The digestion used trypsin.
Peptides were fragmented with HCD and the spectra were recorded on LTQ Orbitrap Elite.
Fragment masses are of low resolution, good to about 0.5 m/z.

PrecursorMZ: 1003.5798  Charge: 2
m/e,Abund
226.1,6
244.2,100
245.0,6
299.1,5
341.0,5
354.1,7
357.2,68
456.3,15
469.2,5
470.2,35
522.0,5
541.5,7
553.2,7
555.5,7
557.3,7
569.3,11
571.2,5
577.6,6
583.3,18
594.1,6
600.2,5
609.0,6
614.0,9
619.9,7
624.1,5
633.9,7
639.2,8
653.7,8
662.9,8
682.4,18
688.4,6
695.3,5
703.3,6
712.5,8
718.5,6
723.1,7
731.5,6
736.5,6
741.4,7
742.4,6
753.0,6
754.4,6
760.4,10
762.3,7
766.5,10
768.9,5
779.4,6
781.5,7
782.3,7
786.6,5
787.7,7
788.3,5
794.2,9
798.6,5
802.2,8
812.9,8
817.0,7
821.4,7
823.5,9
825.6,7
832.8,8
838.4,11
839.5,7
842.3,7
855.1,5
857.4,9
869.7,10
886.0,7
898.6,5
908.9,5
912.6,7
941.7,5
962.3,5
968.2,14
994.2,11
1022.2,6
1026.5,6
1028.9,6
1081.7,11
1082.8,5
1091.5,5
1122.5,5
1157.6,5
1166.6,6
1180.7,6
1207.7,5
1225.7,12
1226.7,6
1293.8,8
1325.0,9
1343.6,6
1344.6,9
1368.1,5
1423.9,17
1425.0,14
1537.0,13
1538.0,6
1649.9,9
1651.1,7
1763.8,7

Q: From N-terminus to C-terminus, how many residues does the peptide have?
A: It has 18 residues.

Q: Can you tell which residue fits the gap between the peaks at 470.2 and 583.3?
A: Here the gap is 113.1, a match for leucine or isoleucine (L/I) with its residue mass of 113.1.

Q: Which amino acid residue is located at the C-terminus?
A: K, lysine.

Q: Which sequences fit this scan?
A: DQIIIVQDTKAPDLVIPK (secure, 99%)

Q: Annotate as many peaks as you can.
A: {"y2 or b2": 244.2, "y3 or b3": 357.2, "b4": 470.2, "b5": 583.3, "b6": 682.4, "y13": 1423.9, "y4": 456.3, "y13 iso1": 1425.0, "y14": 1537.0, "b11": 1225.7, "y5": 569.3, "y10": 1081.7, "y15 or b15": 1649.9, "y12": 1325.0, "y12++": 662.9, "y13++": 712.5, "y10++": 541.5, "y7": 781.5, "b9": 1026.5, "y14 iso1": 1538.0, "b11 iso1": 1226.7, "b11-H2O": 1207.7, "y10 iso1": 1082.8}

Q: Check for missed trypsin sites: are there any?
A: Yes: after K10 (1 in all).